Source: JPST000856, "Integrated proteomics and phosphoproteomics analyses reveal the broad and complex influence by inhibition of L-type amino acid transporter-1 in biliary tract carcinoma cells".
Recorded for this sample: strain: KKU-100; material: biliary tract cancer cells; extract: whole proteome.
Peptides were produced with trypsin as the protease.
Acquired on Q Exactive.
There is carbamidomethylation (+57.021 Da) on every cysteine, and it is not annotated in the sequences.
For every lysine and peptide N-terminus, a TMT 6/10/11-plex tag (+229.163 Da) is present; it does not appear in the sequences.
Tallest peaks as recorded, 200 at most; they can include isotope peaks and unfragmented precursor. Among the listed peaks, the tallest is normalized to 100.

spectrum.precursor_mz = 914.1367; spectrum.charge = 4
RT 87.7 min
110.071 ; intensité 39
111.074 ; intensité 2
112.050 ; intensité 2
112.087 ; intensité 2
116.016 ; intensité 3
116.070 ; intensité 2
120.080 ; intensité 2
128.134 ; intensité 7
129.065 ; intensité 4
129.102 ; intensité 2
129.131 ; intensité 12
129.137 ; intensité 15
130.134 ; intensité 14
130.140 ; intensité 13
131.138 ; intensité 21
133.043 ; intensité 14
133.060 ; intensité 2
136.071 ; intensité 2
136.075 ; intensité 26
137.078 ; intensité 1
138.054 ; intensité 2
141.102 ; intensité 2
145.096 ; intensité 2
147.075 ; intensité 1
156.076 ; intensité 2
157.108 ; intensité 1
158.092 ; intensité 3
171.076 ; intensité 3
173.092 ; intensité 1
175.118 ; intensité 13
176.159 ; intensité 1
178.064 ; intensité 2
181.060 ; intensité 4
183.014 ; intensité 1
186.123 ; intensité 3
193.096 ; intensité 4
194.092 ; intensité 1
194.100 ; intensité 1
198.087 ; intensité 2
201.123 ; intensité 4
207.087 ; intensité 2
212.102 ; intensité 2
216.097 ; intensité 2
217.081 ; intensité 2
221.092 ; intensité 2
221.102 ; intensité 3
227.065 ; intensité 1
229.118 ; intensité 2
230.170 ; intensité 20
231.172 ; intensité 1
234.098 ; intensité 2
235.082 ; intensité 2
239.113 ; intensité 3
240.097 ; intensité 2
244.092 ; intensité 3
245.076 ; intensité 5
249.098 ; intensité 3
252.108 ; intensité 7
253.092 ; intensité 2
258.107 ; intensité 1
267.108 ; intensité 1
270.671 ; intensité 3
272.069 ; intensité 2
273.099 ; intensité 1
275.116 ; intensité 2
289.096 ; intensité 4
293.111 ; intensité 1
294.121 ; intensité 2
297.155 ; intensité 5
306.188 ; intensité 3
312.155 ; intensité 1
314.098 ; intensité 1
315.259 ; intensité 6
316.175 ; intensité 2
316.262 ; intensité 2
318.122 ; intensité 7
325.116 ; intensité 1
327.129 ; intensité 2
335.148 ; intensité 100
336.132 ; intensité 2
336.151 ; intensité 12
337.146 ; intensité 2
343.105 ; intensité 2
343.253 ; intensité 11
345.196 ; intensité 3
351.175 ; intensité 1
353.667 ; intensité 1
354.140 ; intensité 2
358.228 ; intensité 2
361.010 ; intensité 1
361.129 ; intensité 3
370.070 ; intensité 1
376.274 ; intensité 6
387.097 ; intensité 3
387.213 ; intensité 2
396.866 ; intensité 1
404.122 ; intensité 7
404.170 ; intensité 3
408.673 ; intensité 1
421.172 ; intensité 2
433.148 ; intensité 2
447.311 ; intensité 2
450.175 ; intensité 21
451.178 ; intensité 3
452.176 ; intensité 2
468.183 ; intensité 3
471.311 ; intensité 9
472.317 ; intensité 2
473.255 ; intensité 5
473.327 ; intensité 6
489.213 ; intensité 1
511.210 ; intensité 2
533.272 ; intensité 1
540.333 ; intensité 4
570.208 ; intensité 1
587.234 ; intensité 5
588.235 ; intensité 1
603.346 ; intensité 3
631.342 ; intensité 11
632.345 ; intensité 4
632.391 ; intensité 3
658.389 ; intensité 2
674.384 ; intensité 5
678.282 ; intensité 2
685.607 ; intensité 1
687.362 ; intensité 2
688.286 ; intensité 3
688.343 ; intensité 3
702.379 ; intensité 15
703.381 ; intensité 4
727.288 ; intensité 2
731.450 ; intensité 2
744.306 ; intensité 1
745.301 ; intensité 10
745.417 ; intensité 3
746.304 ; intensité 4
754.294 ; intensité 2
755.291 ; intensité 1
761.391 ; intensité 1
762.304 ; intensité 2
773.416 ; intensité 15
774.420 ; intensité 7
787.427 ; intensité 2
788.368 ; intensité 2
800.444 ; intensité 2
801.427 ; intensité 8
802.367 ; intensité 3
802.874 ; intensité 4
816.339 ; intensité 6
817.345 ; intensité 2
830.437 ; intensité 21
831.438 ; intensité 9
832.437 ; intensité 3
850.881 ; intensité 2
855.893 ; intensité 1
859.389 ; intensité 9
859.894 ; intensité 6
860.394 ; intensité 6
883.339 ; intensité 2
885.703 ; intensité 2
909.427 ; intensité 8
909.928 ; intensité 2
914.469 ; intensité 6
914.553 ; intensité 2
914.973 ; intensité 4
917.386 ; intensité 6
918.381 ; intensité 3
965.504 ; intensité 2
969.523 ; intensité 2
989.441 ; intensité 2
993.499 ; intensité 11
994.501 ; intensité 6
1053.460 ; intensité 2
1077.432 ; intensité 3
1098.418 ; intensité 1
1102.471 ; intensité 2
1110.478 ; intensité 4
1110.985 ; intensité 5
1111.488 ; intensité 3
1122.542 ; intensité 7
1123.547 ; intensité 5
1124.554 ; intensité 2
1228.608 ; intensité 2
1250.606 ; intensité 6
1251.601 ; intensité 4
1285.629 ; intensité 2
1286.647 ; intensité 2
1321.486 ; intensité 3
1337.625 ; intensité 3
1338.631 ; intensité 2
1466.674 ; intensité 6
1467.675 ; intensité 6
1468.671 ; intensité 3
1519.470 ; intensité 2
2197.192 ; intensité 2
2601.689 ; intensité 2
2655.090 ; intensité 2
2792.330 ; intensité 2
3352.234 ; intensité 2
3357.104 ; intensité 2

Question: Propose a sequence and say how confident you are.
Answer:
1) IQCAAGYEQSEHNVCQDIDECTAGTHN(+0.98)CR | 99%

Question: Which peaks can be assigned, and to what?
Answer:
110.071: Imm-H
111.074: Imm-H+i
112.087: Imm-R-NH3
128.134: reporter
129.065: internal-AG
129.131: reporter
129.137: reporter
130.134: reporter
130.140: reporter
131.138: reporter
133.043: Imm-C(cam)
136.075: Imm-Y
137.078: Imm-Y+i
145.096: internal-TA-CO
157.108: y1-H2O
158.092: y1-NH3
173.092: internal-TA
175.118: y1
193.096: internal-GY-CO
194.100: internal-GY-CO+i
198.087: internal-QS-H2O
201.123: internal-DI-CO
216.097: internal-QS
217.081: y3-NH3^2
221.092: internal-GY
221.102: internal-TH-H2O
227.065: internal-DE-H2O
229.118: internal-DI
230.170: cleaved tag
231.172: cleaved tag+i
239.113: internal-TH
240.097: internal-EQ-H2O
244.092: internal-QD
245.076: internal-DE
249.098: internal-EH-H2O
252.108: internal-HN
253.092: internal-HN(+0.98)
258.107: internal-EQ
267.108: internal-EH
289.096: internal-QC
293.111: internal-YE
294.121: y4^2
315.259: a1
316.262: a1+i
318.122: y2-NH3
335.148: y2
336.132: y5-NH3^2
336.151: y2+i
343.253: b1
351.175: internal-HNV
354.140: internal-SEH
404.122: internal-CQD
408.673: y7^2
421.172: internal-YEQ
433.148: y3-NH3
450.175: y3
451.178: y3+i
468.183: internal-SEHN
471.311: b2
472.317: b2+i
511.210: internal-HNVC
570.208: y4-NH3
587.234: y4
588.235: y4+i
603.346: a3
631.342: b3
632.345: b3+i
674.384: a4
688.286: y5
702.379: b4
703.381: b4+i
727.288: y6-H2O
745.301: y6
745.417: a5
746.304: y6+i
773.416: b5
774.420: b5+i
802.367: b12^2
802.874: b12^2+i
816.339: y7
817.345: y7+i
830.437: b6
831.438: b6+i
832.437: b6+2i
850.881: b13-NH3^2
859.389: b13^2
859.894: b13^2+i
860.394: b13^2+2i
917.386: y8
965.504: a7
993.499: b7
994.501: b7+i
1110.478: b17^2
1110.985: b17^2+i
1111.488: b17^2+2i
1122.542: b8
1123.547: b8+i
1124.554: b8+2i
1250.606: b9
1251.601: b9+i
1321.486: y11
1337.625: b10
1338.631: b10+i
1466.674: b11
1467.675: b11+i
1468.671: b11+2i